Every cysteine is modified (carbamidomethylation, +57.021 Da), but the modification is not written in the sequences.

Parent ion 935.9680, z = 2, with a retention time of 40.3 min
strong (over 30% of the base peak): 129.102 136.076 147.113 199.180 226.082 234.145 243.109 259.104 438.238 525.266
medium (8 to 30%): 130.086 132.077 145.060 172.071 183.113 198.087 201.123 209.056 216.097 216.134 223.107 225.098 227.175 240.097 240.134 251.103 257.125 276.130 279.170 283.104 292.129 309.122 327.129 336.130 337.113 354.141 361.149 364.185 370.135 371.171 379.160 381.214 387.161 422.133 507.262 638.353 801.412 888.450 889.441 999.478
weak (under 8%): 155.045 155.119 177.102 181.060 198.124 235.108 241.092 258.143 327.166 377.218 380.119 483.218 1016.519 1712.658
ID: LLSGNQNQQSYLSGFSK, probability 99%
Elemental formula: C81H127N23O28
Calculated monoisotopic mass: 1869.9221 Da
Precursor mass error: -0.3 ppm
Explained intensity: 76%
Cleavages seen: 10 of 16
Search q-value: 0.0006
Observed mass: 1869.921 Da
Peptide ends: one end was not made by the enzyme
Residues whose order the peaks leave open: S3-Q8
Fragment assignments: y1-H2O 129.102 | y1-NH3 130.086 | Y immonium 136.076 | int SG 145.060 | y1 147.113 | int GN 172.071 | int LS-H2O 183.113 | int QS-H2O 198.087 | a2 199.180 | int LS 201.123 | int QS 216.097 | y2-H2O 216.134 | int SY-CO 223.107 | b2 227.175 | y2 234.145 | int FS 235.108 | int LSG-H2O 240.134 | int SGN-H2O 241.092 | int NQ 243.109 | int SY 251.103 | int QQ 257.125 | int LSG 258.143 | int SGN 259.104 | int SGF 292.129 | int QSY-H2O 361.149 | y3-NH3 364.185 | int QNQ 371.171 | int QSY 379.160 | y3 381.214 | int SGNQ 387.161 | y4 438.238 | y5-H2O 507.262 | y5 525.266 | y6 638.353 | y7 801.412 | y8 888.450 | y9-NH3 999.478 | y9 1016.519

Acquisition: The enzyme used for digestion was trypsin. The method of fragmentation was HCD.